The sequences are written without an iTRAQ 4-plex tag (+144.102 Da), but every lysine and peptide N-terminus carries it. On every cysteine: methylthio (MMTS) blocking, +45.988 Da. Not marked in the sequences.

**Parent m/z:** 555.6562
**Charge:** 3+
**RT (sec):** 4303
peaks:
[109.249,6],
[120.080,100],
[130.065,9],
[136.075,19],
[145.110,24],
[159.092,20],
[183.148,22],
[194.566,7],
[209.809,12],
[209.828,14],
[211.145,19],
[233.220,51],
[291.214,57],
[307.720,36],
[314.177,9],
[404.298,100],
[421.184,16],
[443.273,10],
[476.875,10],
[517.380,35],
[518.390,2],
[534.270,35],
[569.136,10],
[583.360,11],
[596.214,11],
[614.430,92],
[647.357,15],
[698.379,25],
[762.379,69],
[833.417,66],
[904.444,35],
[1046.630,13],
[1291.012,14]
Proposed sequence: M[+15.9949]ELIDAAFPLLK [99%]
PTMs: oxidation on M1; Theoretical neutral mass: 1663.9463 Da; Share of listed intensity explained: 73%; Cleavages seen: 9 of 11; Order not fixed by the main ion series: M1-E2, A7-F8
Ions assigned: 120.080 is Imm-F, 145.110 is cleaved tag, 183.148 is internal PL-28, 211.145 is internal PL, 291.214 is y1, 307.720 is y4(2+), 404.298 is y2, 421.184 is b2, 517.380 is y3, 534.270 is b3, 614.430 is y4, 647.357 is b4, 698.379 is b5-64, 762.379 is b5, 833.417 is b6

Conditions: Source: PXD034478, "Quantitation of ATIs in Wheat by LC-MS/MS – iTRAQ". Species listed for the study: Triticum aestivum and Triticum turgidum subsp. durum. Amylase/trypsin inhibitors (ATIs) were silenced in common wheat (Bobwhite, by RNAi) and durum wheat (Svevo, by CRISPR-Cas9 editing), and controls and silenced lines were compared by several LC-MS/MS quantitation approaches. In this iTRAQ dataset each durum or common wheat repetition combined the control cultivar (two channels) and one silenced line (two channels) in a 4-plex, fractionated into 12 high-pH fractions. Experimental condition: material: wholemeal flour (grain); extract: total extractable protein (50% 1-propanol, Tris-HCl, DTT), tryptic peptides; itraq mix: control cultivar (114, 116) and ATI-silenced line (115, 117). Enzymatic digestion was performed using trypsin. The instrument was Q Exactive HF.